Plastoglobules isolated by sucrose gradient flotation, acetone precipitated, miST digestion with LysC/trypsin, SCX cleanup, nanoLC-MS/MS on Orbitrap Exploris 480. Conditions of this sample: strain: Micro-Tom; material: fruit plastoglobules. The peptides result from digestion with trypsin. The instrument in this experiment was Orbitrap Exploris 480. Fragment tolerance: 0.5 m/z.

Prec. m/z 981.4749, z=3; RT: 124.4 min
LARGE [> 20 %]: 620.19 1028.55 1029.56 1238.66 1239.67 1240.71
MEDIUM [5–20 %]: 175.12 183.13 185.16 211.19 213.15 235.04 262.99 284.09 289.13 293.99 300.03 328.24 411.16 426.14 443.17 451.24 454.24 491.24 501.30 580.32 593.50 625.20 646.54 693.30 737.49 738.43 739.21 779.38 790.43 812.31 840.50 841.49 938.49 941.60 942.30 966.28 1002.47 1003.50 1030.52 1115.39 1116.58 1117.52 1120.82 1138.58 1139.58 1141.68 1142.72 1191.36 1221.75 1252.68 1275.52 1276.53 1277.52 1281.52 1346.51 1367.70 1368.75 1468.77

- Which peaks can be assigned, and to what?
  y1 (175.12); a2 (185.16); b2 (213.15); b3 (328.24); y3 (451.24); y4 (580.32); y5 (693.30); b13-H2O++ (779.38); y6 (840.50); y6 M+1 (841.49); y7 (941.60); b8 (1002.47); b8 M+1 (1003.50); y8 (1028.55); y8 M+1 (1029.56); b9 (1115.39); y9 (1141.68); y9 M+1 (1142.72); y10 (1238.66); y10 M+1 (1239.67); b10 (1275.52); y11 (1367.70); y11 M+1 (1368.75); y12 (1468.77)

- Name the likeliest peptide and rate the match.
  {"LVDEFNHM[Oxidation]LC[Carbamidomethyl]QATEPLSTFLEYIR": 0.98}